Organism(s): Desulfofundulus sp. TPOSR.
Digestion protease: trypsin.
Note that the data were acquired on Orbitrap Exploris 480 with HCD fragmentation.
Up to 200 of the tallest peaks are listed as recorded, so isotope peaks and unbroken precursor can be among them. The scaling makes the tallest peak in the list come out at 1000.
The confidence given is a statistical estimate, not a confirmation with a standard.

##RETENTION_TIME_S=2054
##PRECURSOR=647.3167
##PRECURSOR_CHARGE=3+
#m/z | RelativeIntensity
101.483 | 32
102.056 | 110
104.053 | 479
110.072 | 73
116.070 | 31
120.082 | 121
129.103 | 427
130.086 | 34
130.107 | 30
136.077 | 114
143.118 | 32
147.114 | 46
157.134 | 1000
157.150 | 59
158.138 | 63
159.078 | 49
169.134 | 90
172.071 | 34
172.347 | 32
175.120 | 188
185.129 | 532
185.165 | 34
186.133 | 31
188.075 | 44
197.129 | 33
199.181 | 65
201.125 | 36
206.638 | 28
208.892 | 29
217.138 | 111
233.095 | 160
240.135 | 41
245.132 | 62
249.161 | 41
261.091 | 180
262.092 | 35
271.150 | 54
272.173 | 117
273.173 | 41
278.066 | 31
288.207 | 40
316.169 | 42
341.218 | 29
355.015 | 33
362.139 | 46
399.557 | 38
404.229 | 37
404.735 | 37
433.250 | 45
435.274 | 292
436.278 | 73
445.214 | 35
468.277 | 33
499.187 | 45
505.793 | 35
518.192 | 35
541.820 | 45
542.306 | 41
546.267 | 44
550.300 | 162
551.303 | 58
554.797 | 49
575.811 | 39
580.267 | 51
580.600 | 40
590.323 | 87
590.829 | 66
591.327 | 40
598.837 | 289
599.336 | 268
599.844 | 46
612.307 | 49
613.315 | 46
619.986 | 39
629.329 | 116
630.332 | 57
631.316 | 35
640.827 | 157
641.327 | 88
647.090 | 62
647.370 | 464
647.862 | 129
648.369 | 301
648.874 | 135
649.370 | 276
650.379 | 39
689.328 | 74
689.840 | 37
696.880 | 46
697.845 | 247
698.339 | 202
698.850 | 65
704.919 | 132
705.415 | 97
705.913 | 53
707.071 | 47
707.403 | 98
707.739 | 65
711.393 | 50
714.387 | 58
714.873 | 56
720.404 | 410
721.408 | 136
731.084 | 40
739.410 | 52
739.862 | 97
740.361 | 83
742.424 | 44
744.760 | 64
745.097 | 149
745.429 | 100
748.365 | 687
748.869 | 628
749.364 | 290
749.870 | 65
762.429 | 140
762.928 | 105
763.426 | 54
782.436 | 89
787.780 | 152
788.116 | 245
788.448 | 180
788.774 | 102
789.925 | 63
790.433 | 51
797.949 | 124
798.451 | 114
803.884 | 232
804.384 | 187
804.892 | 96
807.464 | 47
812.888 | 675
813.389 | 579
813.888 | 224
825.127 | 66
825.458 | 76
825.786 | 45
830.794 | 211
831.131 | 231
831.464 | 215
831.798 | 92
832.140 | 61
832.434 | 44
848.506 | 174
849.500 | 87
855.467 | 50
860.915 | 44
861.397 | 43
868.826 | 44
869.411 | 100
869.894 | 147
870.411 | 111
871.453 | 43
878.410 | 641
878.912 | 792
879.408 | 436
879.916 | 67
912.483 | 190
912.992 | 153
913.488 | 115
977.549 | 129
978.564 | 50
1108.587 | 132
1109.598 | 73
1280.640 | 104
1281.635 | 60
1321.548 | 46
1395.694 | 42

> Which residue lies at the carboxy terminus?
Residue: arginine (R).

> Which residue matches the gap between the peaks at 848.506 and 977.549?
Observed difference: 129.043. Matching residue: glutamate (E). Residue mass: 129.043.

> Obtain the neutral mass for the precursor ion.
Neutral mass: 1938.928 Da; formula: (m/z − 1.00728) × 3.

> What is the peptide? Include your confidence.
ALMETNGDMEKAVDFLR (confidence 0.99)

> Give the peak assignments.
[(102.056, "E immonium"), (104.053, "M immonium"), (120.082, "F immonium"), (157.134, "a2"), (158.138, "a2 isotope"), (172.071, "NG internal"), (175.120, "y1"), (185.129, "b2"), (186.133, "b2 isotope"), (217.138, "LM-CO internal"), (233.095, "ME-CO internal"), (245.132, "LM internal"), (261.091, "ME internal"), (262.092, "ME internal isotope"), (288.207, "y2"), (316.169, "b3"), (362.139, "MET internal"), (435.274, "y3"), (436.278, "y3 isotope"), (445.214, "b4"), (546.267, "b5"), (550.300, "y4"), (551.303, "y4 isotope"), (554.797, "y9^2"), (612.307, "y10^2"), (640.827, "y11^2"), (641.327, "y11^2 isotope"), (689.328, "y12-NH3^2"), (697.845, "y12^2"), (720.404, "y6"), (721.408, "y6 isotope"), (739.862, "y13-NH3^2"), (740.361, "y13-NH3^2 isotope"), (748.365, "y13^2"), (748.869, "y13^2 isotope"), (749.364, "y13^2 2nd isotope"), (749.870, "y13^2 3rd isotope"), (803.884, "y14-H2O^2"), (804.384, "y14-H2O^2 isotope"), (804.892, "y14-H2O^2 2nd isotope"), (812.888, "y14^2"), (813.389, "y14^2 isotope"), (813.888, "y14^2 2nd isotope"), (848.506, "y7"), (869.411, "y15-H2O^2"), (869.894, "y15-NH3^2"), (878.410, "y15^2"), (878.912, "y15^2 isotope"), (879.408, "y15^2 2nd isotope"), (879.916, "y15^2 3rd isotope"), (977.549, "y8"), (1108.587, "y9"), (1109.598, "y9 isotope"), (1280.640, "y11"), (1281.635, "y11 isotope")]

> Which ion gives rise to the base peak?
m/z 157.134 is due to a2, that is, the first 2 residues (AL), charge 1+, minus CO.